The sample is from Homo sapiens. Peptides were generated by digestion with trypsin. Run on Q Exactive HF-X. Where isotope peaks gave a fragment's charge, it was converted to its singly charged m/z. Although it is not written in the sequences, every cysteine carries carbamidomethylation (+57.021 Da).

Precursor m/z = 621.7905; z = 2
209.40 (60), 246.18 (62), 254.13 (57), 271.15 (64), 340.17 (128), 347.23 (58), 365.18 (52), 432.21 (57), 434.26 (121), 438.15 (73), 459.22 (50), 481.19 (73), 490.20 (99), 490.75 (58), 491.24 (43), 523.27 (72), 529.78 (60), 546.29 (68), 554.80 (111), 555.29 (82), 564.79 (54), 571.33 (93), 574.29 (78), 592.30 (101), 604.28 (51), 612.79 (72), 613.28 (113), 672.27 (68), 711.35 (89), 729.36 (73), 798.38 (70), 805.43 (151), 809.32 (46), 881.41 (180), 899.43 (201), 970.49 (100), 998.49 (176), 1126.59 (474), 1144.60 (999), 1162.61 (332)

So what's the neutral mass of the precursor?
First m/z − 1.00728, then × 2: 1241.566 Da.

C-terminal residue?
Lysine [K].

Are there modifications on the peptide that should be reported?
Yes, it is modified: phosphorylation on S3.

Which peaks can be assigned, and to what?
ion	m/z
y(2)	246.18
b(2)-NH3	254.13
b(2)	271.15
b(3)-H3PO4	340.17
y(3)	347.23
y(4)	434.26
b(3)	438.15
b(8)-H2O++	490.20
y(5)	571.33
b(5)-H3PO4	574.29
parent-H2O++	612.79
parent-NH3++	613.28
b(5)	672.27
b(6)-H3PO4	711.35
b(7)-H3PO4	798.38
y(7)	805.43
b(6)	809.32
b(8)-H3PO4	899.43
b(9)-H3PO4	998.49

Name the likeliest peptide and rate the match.
NRS[Phospho]PHHSTVK
Estimated confidence: 99%

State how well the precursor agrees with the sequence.
Using the theoretical m/z of 621.7906, one obtains an error of -0.2 ppm.

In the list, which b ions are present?
b2, b3, b5 and b6.